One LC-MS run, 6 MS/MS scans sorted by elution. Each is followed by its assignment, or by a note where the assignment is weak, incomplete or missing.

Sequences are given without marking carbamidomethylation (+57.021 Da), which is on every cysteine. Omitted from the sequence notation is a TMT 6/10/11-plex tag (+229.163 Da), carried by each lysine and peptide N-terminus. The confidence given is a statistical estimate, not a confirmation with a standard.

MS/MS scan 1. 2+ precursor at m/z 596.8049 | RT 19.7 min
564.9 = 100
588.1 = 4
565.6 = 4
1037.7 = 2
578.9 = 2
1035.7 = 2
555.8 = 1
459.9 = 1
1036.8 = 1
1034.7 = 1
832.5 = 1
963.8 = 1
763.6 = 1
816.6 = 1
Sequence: M[Oxidation]SPAMSPAR, more likely than not; else MSPAM[Oxidation]SPAR, less likely
The doubt is over which residue is modified.
Species: Mus musculus
Neutral mass: 1191.595 Da
Fragment ions (best match): 588.1 is prec-H2O++

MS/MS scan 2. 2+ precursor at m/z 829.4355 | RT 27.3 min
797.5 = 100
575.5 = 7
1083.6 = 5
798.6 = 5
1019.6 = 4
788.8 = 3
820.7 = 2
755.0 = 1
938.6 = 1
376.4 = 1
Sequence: M[Oxidation]QSQFTDAQK, highly likely
Matched intensity: 7%
Species: Mus musculus
Neutral mass: 1656.856 Da
Fragment ions: 376.4 is y1, 820.7 is prec-H2O++, 938.6 is y6, 1083.6 is b7

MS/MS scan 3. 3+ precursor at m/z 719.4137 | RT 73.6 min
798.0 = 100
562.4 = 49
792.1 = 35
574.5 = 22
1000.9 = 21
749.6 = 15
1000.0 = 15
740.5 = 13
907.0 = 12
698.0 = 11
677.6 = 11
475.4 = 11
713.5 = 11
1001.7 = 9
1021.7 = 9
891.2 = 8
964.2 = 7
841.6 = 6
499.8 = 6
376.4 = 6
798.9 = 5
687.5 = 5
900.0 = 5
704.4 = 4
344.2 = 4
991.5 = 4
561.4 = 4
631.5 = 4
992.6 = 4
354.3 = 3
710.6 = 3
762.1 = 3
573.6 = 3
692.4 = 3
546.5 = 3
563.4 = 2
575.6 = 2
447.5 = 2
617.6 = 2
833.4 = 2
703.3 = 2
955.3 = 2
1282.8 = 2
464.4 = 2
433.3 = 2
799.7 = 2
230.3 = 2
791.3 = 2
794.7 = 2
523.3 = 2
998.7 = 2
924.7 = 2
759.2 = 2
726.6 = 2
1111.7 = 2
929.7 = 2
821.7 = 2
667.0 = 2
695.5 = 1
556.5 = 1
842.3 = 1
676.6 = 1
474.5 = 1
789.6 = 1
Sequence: NMVPQQALVIRDGEK, almost certain
Matched intensity: 62%
Species: Mus musculus
Neutral mass: 2155.219 Da
Fragment ions: 344.2 is b1, 376.4 is y1, 475.4 is b2, 499.8 is b7++, 546.5 is a3, 562.4 is y3, 563.4 is y3 iso1, 574.5 is b3, 575.6 is b3 iso1, 677.6 is y4, 713.5 is prec-H2O+++, 740.5 is b11++, 792.1 is y12++, 798.0 is b12++, 841.6 is y13++, 891.2 is b14++, 907.0 is y14++

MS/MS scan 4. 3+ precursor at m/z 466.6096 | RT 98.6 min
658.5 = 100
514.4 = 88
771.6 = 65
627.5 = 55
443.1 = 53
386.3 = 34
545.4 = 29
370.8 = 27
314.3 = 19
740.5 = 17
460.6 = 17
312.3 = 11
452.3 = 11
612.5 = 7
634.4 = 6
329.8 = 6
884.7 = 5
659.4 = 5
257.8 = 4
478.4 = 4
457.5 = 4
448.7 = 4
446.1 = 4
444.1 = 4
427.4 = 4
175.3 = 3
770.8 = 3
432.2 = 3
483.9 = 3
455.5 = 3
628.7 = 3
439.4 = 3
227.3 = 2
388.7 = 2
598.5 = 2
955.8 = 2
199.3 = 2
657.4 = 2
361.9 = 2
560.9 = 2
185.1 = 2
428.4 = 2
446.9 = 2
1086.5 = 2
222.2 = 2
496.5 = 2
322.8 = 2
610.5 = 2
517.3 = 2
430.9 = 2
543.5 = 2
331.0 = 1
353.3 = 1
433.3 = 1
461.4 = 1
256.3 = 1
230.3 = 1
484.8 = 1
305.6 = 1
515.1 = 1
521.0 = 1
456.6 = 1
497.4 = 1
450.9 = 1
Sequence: SDIIILAMHR, almost certain
Matched intensity: 85%
Species: Mus musculus
Neutral mass: 1396.807 Da
Fragment ions: 175.3 is y1, 257.8 is y4++, 312.3 is y2, 314.3 is y5++, 370.8 is y6++, 386.3 is b5++, 427.4 is y7++, 432.2 is b2, 443.1 is b6++, 460.6 is prec-H2O+++, 478.4 is b7++, 483.9 is y8++, 514.4 is y4, 545.4 is b3, 612.5 is b9++, 627.5 is y5, 628.7 is y5 iso1, 658.5 is b4, 659.4 is b4 iso1, 740.5 is y6, 771.6 is b5, 884.7 is b6, 955.8 is b7

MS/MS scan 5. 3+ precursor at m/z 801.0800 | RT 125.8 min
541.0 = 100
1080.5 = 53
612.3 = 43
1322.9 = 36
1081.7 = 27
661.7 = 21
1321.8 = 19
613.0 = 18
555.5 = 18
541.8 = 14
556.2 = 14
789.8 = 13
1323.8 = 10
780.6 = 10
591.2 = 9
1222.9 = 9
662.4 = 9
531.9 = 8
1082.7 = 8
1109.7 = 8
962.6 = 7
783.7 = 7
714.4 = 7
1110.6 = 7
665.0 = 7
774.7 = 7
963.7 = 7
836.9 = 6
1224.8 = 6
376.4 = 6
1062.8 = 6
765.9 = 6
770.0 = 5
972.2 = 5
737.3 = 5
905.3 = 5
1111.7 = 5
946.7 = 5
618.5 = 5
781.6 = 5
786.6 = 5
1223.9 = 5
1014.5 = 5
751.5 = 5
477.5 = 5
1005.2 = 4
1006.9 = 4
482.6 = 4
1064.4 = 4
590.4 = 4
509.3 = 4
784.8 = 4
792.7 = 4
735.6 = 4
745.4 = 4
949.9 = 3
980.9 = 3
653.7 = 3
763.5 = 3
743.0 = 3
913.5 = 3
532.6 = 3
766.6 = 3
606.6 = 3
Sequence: LMMNNEFIVPM[Oxidation]TEETK, almost certain
Matched intensity: 53%
Species: Mus musculus
Neutral mass: 2400.218 Da
Fragment ions: 376.4 is y1, 477.5 is y2, 541.0 is y7++, 555.5 is b7++, 590.4 is y8++, 606.6 is y3, 612.3 is b8++, 661.7 is b9++, 735.6 is y4, 783.7 is b11++, 962.6 is b6, 1062.8 is y7-H2O, 1080.5 is y7, 1081.7 is y7 iso1, 1109.7 is b7, 1110.6 is b7 iso1, 1222.9 is b8, 1223.9 is b8 iso1, 1321.8 is b9

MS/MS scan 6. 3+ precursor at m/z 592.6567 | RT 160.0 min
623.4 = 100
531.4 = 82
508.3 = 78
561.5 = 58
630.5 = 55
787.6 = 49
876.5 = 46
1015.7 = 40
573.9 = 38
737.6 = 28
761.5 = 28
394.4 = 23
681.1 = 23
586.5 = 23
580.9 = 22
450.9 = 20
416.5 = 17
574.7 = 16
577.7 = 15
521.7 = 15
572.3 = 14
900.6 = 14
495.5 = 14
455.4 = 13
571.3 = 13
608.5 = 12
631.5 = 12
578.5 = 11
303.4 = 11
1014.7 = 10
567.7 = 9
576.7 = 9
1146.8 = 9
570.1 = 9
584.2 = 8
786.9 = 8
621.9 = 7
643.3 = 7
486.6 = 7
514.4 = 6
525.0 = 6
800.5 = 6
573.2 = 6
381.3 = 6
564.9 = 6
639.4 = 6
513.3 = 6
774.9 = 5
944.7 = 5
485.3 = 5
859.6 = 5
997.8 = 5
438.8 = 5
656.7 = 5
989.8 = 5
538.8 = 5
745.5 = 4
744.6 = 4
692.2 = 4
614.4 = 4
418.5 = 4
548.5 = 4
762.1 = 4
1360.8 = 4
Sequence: LAFPELDMVDLQR, almost certain
Matched intensity: 73%
Species: Mus musculus
Neutral mass: 1774.948 Da
Fragment ions: 303.4 is y2, 381.3 is y6++, 394.4 is b5++, 416.5 is y3, 438.8 is y7++, 450.9 is b6++, 495.5 is y8++, 508.3 is b7++, 513.3 is y4-H2O, 514.4 is y4-NH3, 531.4 is y4, 561.5 is b3, 564.9 is b8-H2O++, 573.9 is b8++, 608.5 is y10++, 614.4 is b9-H2O++, 623.4 is b9++, 630.5 is y5, 631.5 is y5 iso1, 681.1 is b10++, 737.6 is b11++, 761.5 is y6, 787.6 is b5, 859.6 is y7-NH3, 876.5 is y7, 900.6 is b6, 1015.7 is b7, 1146.8 is b8, 1360.8 is b10

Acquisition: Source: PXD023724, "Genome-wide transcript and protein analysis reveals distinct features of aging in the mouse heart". Taxon: Mus musculus. Whole hearts lysed in SDS buffer, reduced/alkylated, methanol/chloroform precipitated, Lys-C/trypsin digested, TMT 10-plex labelled, basic reversed-phase fractionated into 24 fractions, LC-MS/MS on Orbitrap Fusion. Conditions of this sample: strain: Diversity Outbred; material: heart; mixed in run: 10 mice of ages 6, 12 and 18 months, both sexes. The enzyme used for digestion was trypsin. Fragmentation by CID; spectra measured on Orbitrap Fusion. Fragment masses are of low resolution, good to about 0.5 m/z.